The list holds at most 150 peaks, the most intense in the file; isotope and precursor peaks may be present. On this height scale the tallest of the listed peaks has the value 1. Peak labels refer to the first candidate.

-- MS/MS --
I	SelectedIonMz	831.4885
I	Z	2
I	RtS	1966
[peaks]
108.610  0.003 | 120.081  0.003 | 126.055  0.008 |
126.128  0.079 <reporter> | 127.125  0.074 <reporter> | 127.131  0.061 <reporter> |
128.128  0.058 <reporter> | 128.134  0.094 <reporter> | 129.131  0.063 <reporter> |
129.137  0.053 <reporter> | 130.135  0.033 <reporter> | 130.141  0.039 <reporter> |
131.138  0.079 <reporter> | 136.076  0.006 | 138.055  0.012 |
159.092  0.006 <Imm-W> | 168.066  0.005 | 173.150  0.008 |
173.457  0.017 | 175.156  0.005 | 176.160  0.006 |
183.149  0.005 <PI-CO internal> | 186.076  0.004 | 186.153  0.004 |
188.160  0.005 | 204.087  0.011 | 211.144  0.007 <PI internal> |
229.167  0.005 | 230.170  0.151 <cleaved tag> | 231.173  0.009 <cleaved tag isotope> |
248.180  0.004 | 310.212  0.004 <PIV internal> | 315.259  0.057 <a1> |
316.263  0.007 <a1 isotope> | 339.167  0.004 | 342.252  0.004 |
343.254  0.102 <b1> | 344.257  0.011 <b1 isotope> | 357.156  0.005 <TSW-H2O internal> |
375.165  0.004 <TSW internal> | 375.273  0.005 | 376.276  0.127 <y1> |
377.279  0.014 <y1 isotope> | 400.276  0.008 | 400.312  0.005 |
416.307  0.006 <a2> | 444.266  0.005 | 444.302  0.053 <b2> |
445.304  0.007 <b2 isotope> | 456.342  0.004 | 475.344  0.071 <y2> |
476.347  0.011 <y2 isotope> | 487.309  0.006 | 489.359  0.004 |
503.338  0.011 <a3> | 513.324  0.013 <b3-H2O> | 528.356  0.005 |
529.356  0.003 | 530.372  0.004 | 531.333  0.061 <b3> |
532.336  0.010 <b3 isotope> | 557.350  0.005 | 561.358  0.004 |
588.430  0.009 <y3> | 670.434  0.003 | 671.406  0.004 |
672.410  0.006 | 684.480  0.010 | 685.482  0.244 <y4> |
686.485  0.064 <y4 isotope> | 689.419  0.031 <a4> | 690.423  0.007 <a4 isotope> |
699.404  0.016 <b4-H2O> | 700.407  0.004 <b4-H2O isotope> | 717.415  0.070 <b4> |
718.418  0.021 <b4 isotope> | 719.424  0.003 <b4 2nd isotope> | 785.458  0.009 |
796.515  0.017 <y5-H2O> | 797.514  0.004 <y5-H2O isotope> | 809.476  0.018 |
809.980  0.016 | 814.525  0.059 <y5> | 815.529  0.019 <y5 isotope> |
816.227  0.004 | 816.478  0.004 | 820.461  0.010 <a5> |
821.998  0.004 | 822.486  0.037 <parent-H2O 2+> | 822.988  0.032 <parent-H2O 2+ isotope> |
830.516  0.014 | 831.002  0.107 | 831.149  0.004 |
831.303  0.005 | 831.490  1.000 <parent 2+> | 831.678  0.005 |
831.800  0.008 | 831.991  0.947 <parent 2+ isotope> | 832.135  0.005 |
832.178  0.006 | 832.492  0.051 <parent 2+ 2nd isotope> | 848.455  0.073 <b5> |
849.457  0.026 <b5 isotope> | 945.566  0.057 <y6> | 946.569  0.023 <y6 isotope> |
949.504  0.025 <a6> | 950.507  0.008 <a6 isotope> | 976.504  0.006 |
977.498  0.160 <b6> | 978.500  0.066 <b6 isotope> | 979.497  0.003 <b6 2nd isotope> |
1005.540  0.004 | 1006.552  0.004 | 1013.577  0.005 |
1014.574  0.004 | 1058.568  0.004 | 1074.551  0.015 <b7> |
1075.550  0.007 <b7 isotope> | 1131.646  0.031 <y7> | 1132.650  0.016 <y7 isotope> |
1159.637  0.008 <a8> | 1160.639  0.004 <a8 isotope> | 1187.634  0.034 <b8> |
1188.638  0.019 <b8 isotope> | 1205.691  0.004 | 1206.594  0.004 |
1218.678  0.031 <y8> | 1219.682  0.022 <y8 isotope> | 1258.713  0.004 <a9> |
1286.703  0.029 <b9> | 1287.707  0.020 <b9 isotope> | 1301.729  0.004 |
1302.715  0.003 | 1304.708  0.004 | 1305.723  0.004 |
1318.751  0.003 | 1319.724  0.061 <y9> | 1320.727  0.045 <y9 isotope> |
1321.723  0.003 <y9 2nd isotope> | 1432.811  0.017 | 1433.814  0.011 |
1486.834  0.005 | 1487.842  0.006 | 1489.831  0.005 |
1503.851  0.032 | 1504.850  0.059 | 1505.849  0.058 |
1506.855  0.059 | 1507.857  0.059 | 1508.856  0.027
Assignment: (+229.16)-ITSWMEPIVK(+229.16) 0.99
Calculated monoisotopic mass: 1660.9628 Da; Explained intensity: 86%; Bond coverage: 9 of 9; Protein's organism: Homo sapiens; Neutral mass: 1660.962 Da; Stretches of unproven order: none

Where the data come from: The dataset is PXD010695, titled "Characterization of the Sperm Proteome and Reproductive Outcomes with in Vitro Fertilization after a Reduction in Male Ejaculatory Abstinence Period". Organism of origin: Homo sapiens. The digesting enzyme was trypsin. The fragmentation method was HCD, and the measurements were made on Orbitrap Fusion.